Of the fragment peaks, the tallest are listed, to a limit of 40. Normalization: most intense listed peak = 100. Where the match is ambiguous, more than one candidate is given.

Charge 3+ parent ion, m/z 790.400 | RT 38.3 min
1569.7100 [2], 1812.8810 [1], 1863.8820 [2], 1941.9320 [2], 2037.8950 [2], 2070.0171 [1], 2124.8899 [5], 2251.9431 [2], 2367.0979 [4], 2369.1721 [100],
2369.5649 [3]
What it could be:
1. VAEKEELEQGSRPAPTLEEEK	weak
Neutral mass: 2368.178 Da
Peak identities:
y16: 1812.8810
y17: 1941.9320
y18: 2070.0171
prec: 2369.1721

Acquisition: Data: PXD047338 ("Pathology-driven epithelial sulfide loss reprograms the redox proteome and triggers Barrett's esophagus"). Species sampled: Homo sapiens. Recorded for this sample: material: esophageal biopsy. Digestion of the proteins employed trypsin. Spectra were acquired on timsTOF Pro 2.